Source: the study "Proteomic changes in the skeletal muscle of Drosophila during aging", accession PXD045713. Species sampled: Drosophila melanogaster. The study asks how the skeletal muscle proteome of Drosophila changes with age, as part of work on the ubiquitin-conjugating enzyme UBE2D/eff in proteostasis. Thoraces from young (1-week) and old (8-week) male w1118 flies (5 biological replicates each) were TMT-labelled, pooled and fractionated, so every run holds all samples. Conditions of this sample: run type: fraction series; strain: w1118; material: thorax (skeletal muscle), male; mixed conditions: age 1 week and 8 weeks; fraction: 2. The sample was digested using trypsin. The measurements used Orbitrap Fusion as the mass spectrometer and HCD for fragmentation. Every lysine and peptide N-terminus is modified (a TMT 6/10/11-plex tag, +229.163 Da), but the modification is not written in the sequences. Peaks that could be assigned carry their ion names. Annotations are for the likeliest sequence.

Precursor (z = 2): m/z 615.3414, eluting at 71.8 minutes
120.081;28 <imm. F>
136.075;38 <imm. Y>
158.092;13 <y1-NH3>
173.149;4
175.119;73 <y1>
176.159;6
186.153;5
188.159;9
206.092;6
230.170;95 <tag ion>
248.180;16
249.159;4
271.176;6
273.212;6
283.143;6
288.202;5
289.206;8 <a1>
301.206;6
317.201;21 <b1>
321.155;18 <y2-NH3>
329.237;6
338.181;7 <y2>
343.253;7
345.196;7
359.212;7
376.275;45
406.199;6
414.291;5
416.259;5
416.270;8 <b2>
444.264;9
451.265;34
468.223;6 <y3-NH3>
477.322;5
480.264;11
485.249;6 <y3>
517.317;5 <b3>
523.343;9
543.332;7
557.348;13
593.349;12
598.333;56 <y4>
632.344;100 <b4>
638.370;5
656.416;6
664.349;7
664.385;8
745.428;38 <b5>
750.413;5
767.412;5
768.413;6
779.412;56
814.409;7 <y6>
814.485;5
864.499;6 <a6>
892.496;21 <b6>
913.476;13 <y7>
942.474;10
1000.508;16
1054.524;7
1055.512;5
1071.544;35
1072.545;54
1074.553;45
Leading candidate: SVTDIFYR
ID confidence: very high
Mods: only the fixed ones | Elemental formula: C54[13C]4H89N12[15N]O16 | Error: +2.3 ppm | Explained intensity: 51% | Cleavages seen: 7 of 7 | Neutral mass: 1228.668 Da